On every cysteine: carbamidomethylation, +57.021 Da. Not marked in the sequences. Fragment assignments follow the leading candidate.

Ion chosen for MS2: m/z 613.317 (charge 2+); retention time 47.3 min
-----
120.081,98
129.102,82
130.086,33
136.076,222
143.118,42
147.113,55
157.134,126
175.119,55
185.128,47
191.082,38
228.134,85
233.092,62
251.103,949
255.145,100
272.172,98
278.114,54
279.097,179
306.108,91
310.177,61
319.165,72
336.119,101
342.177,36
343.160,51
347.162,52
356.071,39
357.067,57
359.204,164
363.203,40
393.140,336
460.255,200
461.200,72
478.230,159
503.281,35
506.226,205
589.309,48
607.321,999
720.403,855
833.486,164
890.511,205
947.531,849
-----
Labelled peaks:
175.119  y1 +R
272.172  y2 +P
359.204  y3 +S
460.255  y4 +T
607.321  y5 +F
720.403  y6 +I
833.486  y7 +L
890.511  y8 +G
947.531  y9 +G
279.097  b2 +DY
336.119  b3 +G
393.140  b4 +G
506.226  b5 +L
255.145  y2-NH3
342.177  y3-NH3
589.309  y5-H2O
251.103  a2
478.230  a5
228.134  int(GGL)
278.114  int(YGG)
120.081  F immonium
136.076  Y immonium
Best match: DYGGLIFTSPR
Confidence: very high, 99%
Modifications: none; Formula: C56H84N14O17; Calculated monoisotopic mass: 1224.6139 Da; Source protein: Uroporphyrinogen-III synthase (Mgu, P10746); Location: 55-65; Taxon: Homo sapiens; Stretches of unproven order: D1-Y2

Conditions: Sample: Homo sapiens. Fragmented by HCD.